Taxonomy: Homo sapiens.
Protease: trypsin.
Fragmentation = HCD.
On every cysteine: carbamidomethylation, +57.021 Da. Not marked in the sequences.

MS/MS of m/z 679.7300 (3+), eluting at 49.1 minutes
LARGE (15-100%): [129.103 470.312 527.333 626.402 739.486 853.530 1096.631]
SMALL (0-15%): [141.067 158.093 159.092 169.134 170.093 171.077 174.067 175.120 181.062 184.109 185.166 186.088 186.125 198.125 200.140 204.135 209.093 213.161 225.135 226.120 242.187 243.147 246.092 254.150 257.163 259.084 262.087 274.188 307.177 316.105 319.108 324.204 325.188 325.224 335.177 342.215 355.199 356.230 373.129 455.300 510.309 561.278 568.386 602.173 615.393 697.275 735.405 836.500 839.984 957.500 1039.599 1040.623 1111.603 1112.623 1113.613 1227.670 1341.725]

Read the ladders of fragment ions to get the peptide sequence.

The neutral mass is 2036.168 Da for the 3+ precursor at m/z 679.7300.

From a start of water plus a proton (19.018), the y ions read from the C-terminal end:
y1 175.120: +156.102 = R
y2 274.188: +99.068 = V
y4 470.312: +196.124 = a gap (could be P + V, in either order)
y5 527.333: +57.021 = G
y6 626.402: +99.069 = V
y7 739.486: +113.084 = L/I
y8 853.530: +114.044 = N
y10 1096.631: +243.101 = a gap (could be D + Q, or E + N, or G + W, in either order)
y11 1227.670: +131.039 = M
y12 1341.725: +114.055 = N
Mass difference, last y ion to MH+: 695.45 = an unread stretch

b series read N-terminus first; origin at a proton (1.007):
b2 243.147: +242.140 = a gap (could be E + L/I, or K + N, in either order)
b3 342.215: +99.068 = V
b4 455.300: +113.085 = L/I
b5 568.386: +113.086 = L/I

Across the two ladders, b 568.386 to the complement of y 1341.725: 128.07 = K

What the steps support is [242.140 Da]VLLKNM[243.101 Da]NLVG[196.124 Da]VR; they leave the rest open. Any L could be I.

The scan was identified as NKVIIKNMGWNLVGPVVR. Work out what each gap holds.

NK accounts for the 242.140 gap (calc. 242.138).
GW accounts for the 243.101 gap (calc. 243.101).
PV accounts for the 196.124 gap (calc. 196.121).
Calculated mass 2036.172 Da; observed 2036.168 Da.

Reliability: 85%
Peak assignments: 158.09 y1-NH3 | 159.09 imm(W) | 175.12 y1 | 185.17 int. VI-CO | 213.16 int. VI | 225.14 b2-H2O | 226.12 b2-NH3 | 242.19 int. IK | 243.15 b2 | 246.09 int. NM | 254.15 int. VGP | 257.16 y2-NH3 | 274.19 y2 | 324.20 b3-H2O | 325.19 b3-NH3 | 342.22 b3 | 356.23 y3-NH3 | 455.30 b4 | 470.31 y4 | 510.31 y5-NH3 | 527.33 y5 | 568.39 b5 | 626.40 y6 | 735.41 y13(2+) | 739.49 y7 | 836.50 y8-NH3 | 839.98 y15-NH3(2+) | 853.53 y8 | 1096.63 y10 | 1227.67 y11 | 1341.73 y12